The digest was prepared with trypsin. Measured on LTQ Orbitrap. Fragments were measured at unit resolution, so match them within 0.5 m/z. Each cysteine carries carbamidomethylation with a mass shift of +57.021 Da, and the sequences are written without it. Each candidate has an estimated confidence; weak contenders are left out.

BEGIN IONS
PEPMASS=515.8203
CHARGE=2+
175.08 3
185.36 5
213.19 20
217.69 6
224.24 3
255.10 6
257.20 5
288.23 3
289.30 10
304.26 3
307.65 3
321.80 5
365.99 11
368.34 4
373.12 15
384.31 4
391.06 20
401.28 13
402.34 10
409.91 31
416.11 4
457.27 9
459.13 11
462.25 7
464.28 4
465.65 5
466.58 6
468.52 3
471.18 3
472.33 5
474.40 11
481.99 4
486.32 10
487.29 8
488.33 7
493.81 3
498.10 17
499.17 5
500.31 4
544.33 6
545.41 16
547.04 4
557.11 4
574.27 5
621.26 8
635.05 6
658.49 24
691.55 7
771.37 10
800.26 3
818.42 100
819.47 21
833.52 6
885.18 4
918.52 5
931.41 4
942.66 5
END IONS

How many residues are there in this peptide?
Its length is 9 residues.

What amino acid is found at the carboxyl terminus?
It is lysine (K).

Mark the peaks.
y4	474.40
y5 +A	545.41
y6 +L	658.49
y7 +C	818.42
y7++	409.91
b2 +LV	213.19
b4 +CL	486.32
b7 +ATL	771.37
y4-NH3	457.27
b3 or y3	373.12
y7 M+1	819.47

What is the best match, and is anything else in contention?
{"LVCLATLLK": 0.99}

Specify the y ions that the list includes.
y4, y5, y6 and y7.

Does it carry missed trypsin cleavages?
None.

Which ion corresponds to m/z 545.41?
The peak at m/z 545.41 belongs to y5, i.e. the last 5 residues (ATLLK), charge 1+.

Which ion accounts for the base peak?
Ion y7 is the peak at m/z 818.42: the last 7 residues (CLATLLK), charge 1+.